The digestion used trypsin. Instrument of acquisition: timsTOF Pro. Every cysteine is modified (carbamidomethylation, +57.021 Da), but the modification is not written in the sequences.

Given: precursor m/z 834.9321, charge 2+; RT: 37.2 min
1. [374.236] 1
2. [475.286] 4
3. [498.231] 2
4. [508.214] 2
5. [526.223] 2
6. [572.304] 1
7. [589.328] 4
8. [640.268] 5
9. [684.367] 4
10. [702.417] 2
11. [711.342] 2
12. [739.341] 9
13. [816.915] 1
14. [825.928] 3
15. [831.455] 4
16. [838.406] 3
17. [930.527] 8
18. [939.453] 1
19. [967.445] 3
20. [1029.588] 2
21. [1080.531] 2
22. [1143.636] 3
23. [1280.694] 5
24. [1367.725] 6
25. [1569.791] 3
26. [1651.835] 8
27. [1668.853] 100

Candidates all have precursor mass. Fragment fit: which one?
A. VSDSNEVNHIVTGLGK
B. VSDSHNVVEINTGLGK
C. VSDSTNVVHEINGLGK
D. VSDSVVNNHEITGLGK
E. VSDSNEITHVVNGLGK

Chosen: B (VSDSHNVVEINTGLGK). b and y ions matched in the spectrum: 6 for A, 18 for B, 6 for C, 6 for D and 5 for E.

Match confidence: almost certain, 99%
Interpreted peaks: 374.236 [y_4], 475.286 [y_5], 498.231 [a_5], 508.214 [b_5-H2O], 526.223 [b_5], 572.304 [y_6-NH3], 589.328 [y_6], 640.268 [b_6], 684.367 [y_13++], 702.417 [y_7], 711.342 [a_7], 739.341 [b_7], 825.928 [parent-H2O++], 831.455 [y_8], 838.406 [b_8], 930.527 [y_9], 939.453 [a_9], 967.445 [b_9], 1029.588 [y_10], 1080.531 [b_10], 1143.636 [y_11], 1280.694 [y_12], 1367.725 [y_13], 1569.791 [y_15], 1668.853 [parent]